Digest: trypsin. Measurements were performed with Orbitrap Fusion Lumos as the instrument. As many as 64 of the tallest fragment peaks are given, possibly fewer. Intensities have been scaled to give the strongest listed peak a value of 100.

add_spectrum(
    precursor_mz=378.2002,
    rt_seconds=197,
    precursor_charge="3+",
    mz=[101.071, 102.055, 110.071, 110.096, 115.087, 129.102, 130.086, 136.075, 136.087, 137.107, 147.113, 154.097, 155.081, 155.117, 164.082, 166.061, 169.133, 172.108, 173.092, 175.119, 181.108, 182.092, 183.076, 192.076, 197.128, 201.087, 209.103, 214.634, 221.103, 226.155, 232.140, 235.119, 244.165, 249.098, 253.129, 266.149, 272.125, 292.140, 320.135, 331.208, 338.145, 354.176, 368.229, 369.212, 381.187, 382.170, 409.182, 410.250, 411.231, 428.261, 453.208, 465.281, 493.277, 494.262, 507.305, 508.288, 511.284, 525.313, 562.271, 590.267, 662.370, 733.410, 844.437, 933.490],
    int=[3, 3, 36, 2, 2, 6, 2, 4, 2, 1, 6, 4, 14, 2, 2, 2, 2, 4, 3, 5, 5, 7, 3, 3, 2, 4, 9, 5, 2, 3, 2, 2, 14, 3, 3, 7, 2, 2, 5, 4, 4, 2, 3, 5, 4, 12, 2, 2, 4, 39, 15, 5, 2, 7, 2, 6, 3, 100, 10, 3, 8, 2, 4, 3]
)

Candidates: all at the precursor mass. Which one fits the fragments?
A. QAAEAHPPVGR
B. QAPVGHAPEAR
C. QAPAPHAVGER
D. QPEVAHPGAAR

Option: A; peptide: QAAEAHPPVGR.

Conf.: secure, 99%
Peak annotations:
101.071 → a1
102.055 → imm. E
110.071 → imm. H
169.133 → internal PV-CO
172.108 → a2
173.092 → internal AE-CO
175.119 → y1
181.108 → internal AH-CO
182.092 → b2-H2O
183.076 → b2-NH3
197.128 → internal PV
201.087 → internal AE
209.103 → internal AH
214.634 → y4++
232.140 → y2
235.119 → internal HP
253.129 → b3-H2O
272.125 → internal AAE
320.135 → internal EAH-H2O
331.208 → y3
338.145 → internal EAH
382.170 → b4-H2O
409.182 → internal AEAH
410.250 → y4-H2O
411.231 → y4-NH3
428.261 → y4
453.208 → b5-H2O
508.288 → y5-NH3
525.313 → y5
590.267 → b6-H2O
662.370 → y6
733.410 → y7
844.437 → y8-H2O
933.490 → y9